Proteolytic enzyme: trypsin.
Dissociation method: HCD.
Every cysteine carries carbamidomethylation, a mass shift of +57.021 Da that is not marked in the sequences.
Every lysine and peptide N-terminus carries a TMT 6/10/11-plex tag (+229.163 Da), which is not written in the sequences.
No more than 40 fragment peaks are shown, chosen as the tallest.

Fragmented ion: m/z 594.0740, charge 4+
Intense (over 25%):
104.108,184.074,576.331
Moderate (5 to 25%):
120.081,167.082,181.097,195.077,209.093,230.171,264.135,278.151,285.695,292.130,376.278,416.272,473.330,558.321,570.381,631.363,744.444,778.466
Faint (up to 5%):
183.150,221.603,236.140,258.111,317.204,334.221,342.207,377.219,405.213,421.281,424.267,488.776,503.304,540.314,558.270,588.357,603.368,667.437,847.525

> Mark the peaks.
230.171: cleaved tag, 285.695: y3++, 317.204: b1+, 334.221: y4++, 376.278: y1+, 416.272: b2+, 421.281: internal-PPLL, 424.267: y6-H3PO4++, 473.330: y2+, 503.304: b3+, 570.381: y3+, 603.368: a4+, 631.363: b4+, 667.437: y4+, 744.444: b5+, 847.525: y6-H3PO4+

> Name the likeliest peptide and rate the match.
SVSQLPS[Phospho]PPLLPT[Phospho]PPPK - almost certain

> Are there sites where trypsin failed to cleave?
The peptide contains none.

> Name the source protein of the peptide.
Phosphatase and actin regulator 3 (Phactr3, Q8BYK5), residues 223 to 239.